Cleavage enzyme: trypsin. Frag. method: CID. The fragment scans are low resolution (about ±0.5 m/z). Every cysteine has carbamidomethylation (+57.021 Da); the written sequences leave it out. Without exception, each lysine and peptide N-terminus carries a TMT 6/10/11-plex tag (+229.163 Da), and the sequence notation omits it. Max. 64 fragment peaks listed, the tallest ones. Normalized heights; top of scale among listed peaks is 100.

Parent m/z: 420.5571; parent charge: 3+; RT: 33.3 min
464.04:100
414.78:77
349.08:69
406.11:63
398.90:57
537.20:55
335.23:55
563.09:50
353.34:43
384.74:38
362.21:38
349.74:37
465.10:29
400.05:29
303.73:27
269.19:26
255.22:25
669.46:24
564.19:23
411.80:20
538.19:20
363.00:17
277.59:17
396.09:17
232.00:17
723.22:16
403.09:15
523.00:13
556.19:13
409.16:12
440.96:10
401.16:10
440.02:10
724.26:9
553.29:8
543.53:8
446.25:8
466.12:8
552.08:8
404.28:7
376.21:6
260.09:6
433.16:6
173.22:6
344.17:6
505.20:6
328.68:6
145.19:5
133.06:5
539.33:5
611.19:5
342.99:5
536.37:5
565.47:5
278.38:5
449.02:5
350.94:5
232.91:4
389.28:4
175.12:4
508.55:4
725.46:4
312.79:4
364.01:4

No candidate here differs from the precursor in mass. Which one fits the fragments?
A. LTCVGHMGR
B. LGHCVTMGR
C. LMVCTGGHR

B, that is, LGHCVTMGR. Compare the matched b and y ions: 8 for A, 16 for B and 4 for C.

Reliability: 0.99
Fragment annotation: y(2) = 232.00, b(3) 2+ = 269.19, b(4) 2+ = 349.08, y(6) 2+ = 362.21, y(3) = 363.00, y(3) iso1 = 364.01, b(5) 2+ = 398.90, precursor-H2O 3+ = 414.78, b(6) 2+ = 449.02, y(4) = 464.04, y(4) iso1 = 465.10, b(3) = 537.20, b(3) iso1 = 538.19, y(5) = 563.09, y(5) iso1 = 564.19, y(6) = 723.22, y(6) iso1 = 724.26